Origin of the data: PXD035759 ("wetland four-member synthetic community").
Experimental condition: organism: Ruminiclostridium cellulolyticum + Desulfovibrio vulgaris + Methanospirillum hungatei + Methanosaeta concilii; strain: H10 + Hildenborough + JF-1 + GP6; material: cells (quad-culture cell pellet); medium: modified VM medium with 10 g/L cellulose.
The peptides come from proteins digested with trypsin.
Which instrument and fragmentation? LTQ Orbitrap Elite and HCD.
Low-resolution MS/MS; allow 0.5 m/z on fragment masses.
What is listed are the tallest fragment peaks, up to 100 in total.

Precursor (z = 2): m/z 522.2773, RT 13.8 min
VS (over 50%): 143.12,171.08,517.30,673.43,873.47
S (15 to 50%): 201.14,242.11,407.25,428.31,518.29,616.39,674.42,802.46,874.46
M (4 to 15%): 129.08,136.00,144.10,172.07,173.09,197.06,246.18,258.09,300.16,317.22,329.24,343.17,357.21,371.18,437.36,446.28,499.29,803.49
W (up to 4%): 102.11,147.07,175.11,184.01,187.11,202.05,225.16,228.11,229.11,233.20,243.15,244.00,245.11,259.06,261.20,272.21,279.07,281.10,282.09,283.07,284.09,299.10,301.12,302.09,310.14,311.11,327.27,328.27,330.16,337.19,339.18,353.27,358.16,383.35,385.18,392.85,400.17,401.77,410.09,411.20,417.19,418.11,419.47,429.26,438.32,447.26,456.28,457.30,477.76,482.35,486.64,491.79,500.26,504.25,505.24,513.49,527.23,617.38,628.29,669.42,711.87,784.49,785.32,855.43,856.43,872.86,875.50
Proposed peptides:
1) AVAEGVAEAAR (99%)
Calculated monoisotopic mass: 1042.5407 Da
Error: -0.6 ppm
Share of listed intensity explained: 71%
Bond coverage: 9 of 10
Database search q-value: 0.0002
Protein match: Malic protein NAD-binding (Ccel_0138, B8I4H2)
Residues: 374-384
Protein's organism: Ruminiclostridium cellulolyticum
Measured neutral mass: 1042.540 Da
Marked peaks:
mz,ion
873.47,y9
673.43,y7
143.12,a2
171.08,b2
517.30,y5
802.46,y8
874.46,y9 isotope
674.42,y7 isotope
242.11,b3
616.39,y6
518.29,y5 isotope
446.28,y4
317.22,y3
803.49,y8 isotope
371.18,b4
343.17,a4
246.18,y2
617.38,y6 isotope
175.11,y1
401.77,y8++
527.23,b6
447.26,y4 isotope
784.49,y8-H2O
855.43,y9-H2O
785.32,y8-H2O isotope